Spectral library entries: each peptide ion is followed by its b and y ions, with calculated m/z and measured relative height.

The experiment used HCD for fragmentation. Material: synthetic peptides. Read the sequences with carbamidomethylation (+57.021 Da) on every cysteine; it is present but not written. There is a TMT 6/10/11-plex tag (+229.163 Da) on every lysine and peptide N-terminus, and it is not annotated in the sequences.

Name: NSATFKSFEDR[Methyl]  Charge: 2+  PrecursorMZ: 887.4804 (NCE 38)
- 189.135 [100] "y1+"
- 304.162 [36] "y2+"
- 344.213 [25] "b1+"
- 431.245 [20] "b2+"
- 433.204 [4] "y3+"
- 502.282 [15] "b3+"
- 554.332 [6] "b6++"
- 580.273 [4] "y4+"
- 597.848 [5] "b7++"
- 603.330 [14] "b4+"
- 667.305 [9] "y5+"
- 715.878 [3] "y10++"
- 735.903 [6] "b9++"
- 750.398 [6] "b5+"
- 793.417 [30] "b10++"
- 1024.562 [4] "y6+"
- 1107.656 [5] "b6+"
- 1171.631 [4] "y7+"
- 1272.679 [5] "y8+"
- 1343.716 [5] "y9+"
- 1430.748 [8] "y10+"
- 1585.826 [14] "b10+"

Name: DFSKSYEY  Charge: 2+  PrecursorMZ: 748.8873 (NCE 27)
- 345.197 [27] "b1+"
- 468.781 [15] "b4++"
- 492.266 [8] "b2+"
- 512.297 [17] "b5++"
- 579.298 [5] "b3+"
- 593.829 [34] "b6++"
- 658.350 [100] "b7++"
- 918.477 [3] "y5+"
- 936.555 [1] "b4+"
- 1005.509 [6] "y6+"
- 1152.578 [12] "y7+"

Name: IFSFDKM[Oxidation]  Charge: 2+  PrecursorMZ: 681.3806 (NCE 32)
- 343.254 [83] "b1+"
- 490.323 [33] "b2+"
- 523.311 [33] "y2+"
- 577.355 [17] "b3+"
- 598.858 [50] "b6++"
- 839.450 [100] "b5+"
- 872.439 [17] "y5+"
- 1019.507 [33] "y6+"

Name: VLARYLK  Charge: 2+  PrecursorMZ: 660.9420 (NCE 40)
- 329.239 [21] "b1+"
- 335.234 [3] "b4++"
- 376.276 [25] "y1+"
- 404.766 [1] "y4++"
- 416.766 [1] "b5++"
- 440.284 [1] "y5++"
- 442.323 [13] "b2+"
- 489.360 [9] "y2+"
- 496.826 [3] "y6++"
- 513.360 [9] "b3+"
- 652.423 [100] "y3+"
- 669.461 [9] "b4+"
- 808.524 [3] "y4+"
- 832.524 [3] "b5+"
- 879.561 [4] "y5+"
- 945.608 [5] "b6+"
- 992.645 [8] "y6+"

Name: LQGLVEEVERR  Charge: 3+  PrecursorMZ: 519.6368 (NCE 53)
- 166.114 [25] "y2++"
- 175.119 [100] "y1+"
- 230.635 [2] "y3++"
- 280.169 [8] "y4++"
- 331.220 [6] "y2+"
- 343.254 [66] "b1+"
- 344.690 [3] "y5++"
- 409.212 [2] "y6++"
- 460.263 [2] "y3+"
- 471.313 [64] "b2+"
- 528.334 [79] "b3+"
- 559.331 [1] "y4+"
- 641.418 [17] "b4+"
- 740.487 [3] "b5+"
- 869.529 [1] "b6+"

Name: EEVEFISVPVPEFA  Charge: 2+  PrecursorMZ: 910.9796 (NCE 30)
- 237.123 [16] "y2+"
- 463.219 [100] "y4+"
- 488.255 [7] "b2+"
- 587.324 [7] "b3+"
- 659.340 [12] "y6+"
- 716.366 [14] "b4+"
- 863.435 [29] "b5+"
- 976.519 [36] "b6+"
- 1063.551 [29] "b7+"
- 1162.619 [22] "b8+"
- 1358.740 [21] "b10+"

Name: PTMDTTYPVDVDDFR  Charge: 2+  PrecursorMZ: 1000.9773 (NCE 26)
- 175.119 [6] "y1+"
- 322.187 [100] "y2+"
- 428.271 [5] "b2+"
- 437.214 [25] "y3+"
- 552.241 [3] "y4+"
- 559.311 [5] "b3+"
- 651.310 [46] "y5+"
- 674.338 [47] "b4+"
- 766.337 [3] "y6+"
- 775.386 [6] "b5+"
- 876.433 [8] "b6+"
- 962.458 [15] "y8+"
- 1039.497 [23] "b7+"
- 1125.521 [5] "y9+"
- 1235.618 [4] "b9+"
- 1327.616 [12] "y11+"
- 1350.645 [16] "b10+"
- 1564.740 [4] "b12+"
- 1679.767 [6] "b13+"

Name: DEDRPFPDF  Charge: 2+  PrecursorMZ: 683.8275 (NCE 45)
- 166.086 [13] "y1+"
- 281.113 [26] "y2+"
- 345.197 [94] "b1+"
- 373.188 [30] "b4++"
- 378.166 [85] "y3+"
- 421.714 [5] "b5++"
- 474.240 [51] "b2+"
- 495.248 [5] "b6++"
- 525.234 [8] "y4+"
- 543.775 [5] "b7++"
- 589.267 [100] "b3+"
- 601.288 [10] "b8++"
- 622.287 [4] "y5+"
- 745.368 [2] "b4+"
- 778.388 [13] "y6+"
- 842.421 [2] "b5+"
- 893.415 [6] "y7+"
- 1022.458 [9] "y8+"

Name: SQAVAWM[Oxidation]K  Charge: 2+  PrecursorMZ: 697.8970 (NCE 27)
- 317.202 [47] "b1+"
- 376.276 [51] "y1+"
- 445.261 [44] "b2+"
- 516.298 [55] "b3+"
- 523.311 [27] "y2+"
- 615.366 [100] "b4+"
- 686.403 [90] "b5+"
- 709.390 [45] "y3+"
- 780.428 [59] "y4+"
- 872.483 [34] "b6+"
- 879.496 [29] "y5+"
- 950.533 [17] "y6+"
- 1019.518 [9] "b7+"
- 1078.592 [15] "y7+"

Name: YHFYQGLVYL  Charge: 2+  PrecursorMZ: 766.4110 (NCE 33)
- 295.165 [10] "y2+"
- 393.234 [2] "b1+"
- 484.745 [20] "b5++"
- 513.256 [100] "b6++"
- 530.292 [9] "b2+"
- 569.798 [20] "b7++"
- 570.298 [14] "y9++"
- 619.332 [3] "b8++"
- 677.361 [8] "b3+"
- 840.424 [6] "b4+"
- 968.483 [2] "b5+"
- 1025.504 [5] "b6+"
- 1138.588 [5] "b7+"
- 1139.588 [4] "y9+"
- 1237.657 [2] "b8+"

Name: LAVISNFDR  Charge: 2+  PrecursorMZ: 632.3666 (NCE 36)
- 175.119 [100] "y1+"
- 290.146 [5] "y2+"
- 343.254 [49] "b1+"
- 414.291 [48] "b2+"
- 437.214 [4] "y3+"
- 513.360 [75] "b3+"
- 551.257 [5] "y4+"
- 626.444 [40] "b4+"
- 638.289 [19] "y5+"
- 713.476 [20] "b5+"
- 751.373 [24] "y6+"
- 827.519 [26] "b6+"
- 850.442 [26] "y7+"
- 921.479 [66] "y8+"
- 974.587 [6] "b7+"
- 1089.614 [44] "b8+"

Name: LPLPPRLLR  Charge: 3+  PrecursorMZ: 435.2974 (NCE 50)
- 175.119 [32] "y1+"
- 288.203 [4] "y2+"
- 327.724 [3] "y5++"
- 343.254 [100] "b1+"
- 376.250 [6] "y6++"
- 401.287 [8] "y3+"
- 440.307 [12] "b2+"
- 481.319 [5] "y8++"
- 553.391 [8] "b3+"
- 654.441 [2] "y5+"
- 751.494 [2] "y6+"

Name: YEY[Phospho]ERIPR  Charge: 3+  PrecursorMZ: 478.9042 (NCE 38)
- 136.589 [3] "y2++"
- 175.119 [49] "y1+"
- 193.132 [2] "y3++"
- 271.182 [29] "y4++"
- 272.172 [100] "y2+"
- 335.703 [6] "y5++"
- 385.256 [38] "y3+"
- 393.234 [32] "b1+"
- 457.218 [25] "y6++"
- 521.740 [16] "y7++"
- 522.276 [62] "b2+"
- 525.728 [71] "b5++"
- 541.357 [4] "y4+"
- 582.270 [14] "b6++"
- 630.797 [22] "b7++"
- 670.399 [2] "y5+"
- 765.306 [18] "b3+"
- 894.348 [10] "b4+"
- 913.429 [3] "y6+"
- 1042.472 [6] "y7+"